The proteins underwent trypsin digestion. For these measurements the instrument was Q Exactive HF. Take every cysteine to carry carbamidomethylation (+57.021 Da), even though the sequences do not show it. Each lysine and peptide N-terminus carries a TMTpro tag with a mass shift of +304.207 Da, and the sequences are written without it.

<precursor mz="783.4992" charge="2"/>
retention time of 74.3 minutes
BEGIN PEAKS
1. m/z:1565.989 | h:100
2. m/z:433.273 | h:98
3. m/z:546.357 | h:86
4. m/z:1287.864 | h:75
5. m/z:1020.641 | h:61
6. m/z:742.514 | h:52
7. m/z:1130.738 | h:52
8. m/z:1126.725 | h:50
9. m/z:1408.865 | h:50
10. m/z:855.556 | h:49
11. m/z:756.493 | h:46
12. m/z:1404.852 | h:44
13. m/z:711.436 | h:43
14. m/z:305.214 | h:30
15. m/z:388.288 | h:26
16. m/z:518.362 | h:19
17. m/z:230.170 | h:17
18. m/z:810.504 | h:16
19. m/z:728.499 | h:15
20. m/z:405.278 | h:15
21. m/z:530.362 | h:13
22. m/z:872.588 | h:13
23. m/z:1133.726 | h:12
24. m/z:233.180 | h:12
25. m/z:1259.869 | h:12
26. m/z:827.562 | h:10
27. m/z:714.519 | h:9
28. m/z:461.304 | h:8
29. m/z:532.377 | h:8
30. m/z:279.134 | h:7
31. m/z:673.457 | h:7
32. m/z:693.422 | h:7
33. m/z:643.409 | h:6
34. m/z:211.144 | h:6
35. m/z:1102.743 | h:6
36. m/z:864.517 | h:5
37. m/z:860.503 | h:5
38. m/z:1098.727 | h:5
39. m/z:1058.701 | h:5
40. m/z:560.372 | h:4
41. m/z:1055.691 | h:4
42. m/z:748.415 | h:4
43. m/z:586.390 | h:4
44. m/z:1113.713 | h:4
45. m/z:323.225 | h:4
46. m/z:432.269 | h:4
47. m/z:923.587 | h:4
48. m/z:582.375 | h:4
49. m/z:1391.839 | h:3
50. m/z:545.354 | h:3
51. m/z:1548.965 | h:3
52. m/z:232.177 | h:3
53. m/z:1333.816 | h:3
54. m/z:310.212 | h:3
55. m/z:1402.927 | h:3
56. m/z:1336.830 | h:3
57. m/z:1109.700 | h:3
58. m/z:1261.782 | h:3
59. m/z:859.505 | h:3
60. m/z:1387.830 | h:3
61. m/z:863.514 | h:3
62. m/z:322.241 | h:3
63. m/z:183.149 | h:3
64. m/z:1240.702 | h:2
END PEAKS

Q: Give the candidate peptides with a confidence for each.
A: QLPLVKPY [very high, 99%]

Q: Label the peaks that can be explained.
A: [(1565.989, "prec"), (433.273, "b1"), (546.357, "b2"), (1287.864, "b6"), (1020.641, "y6"), (742.514, "int PLVK"), (855.556, "b5"), (756.493, "b4"), (711.436, "y3"), (305.214, "cleaved tag"), (518.362, "a2"), (810.504, "y4"), (728.499, "a4"), (405.278, "a1"), (530.362, "int KP"), (1133.726, "y7"), (1259.869, "a6"), (827.562, "a5"), (532.377, "int VK"), (279.134, "y2"), (693.422, "y3-H2O"), (643.409, "b3"), (211.144, "int LP"), (923.587, "y5"), (310.212, "int PLV"), (183.149, "int LP-CO")]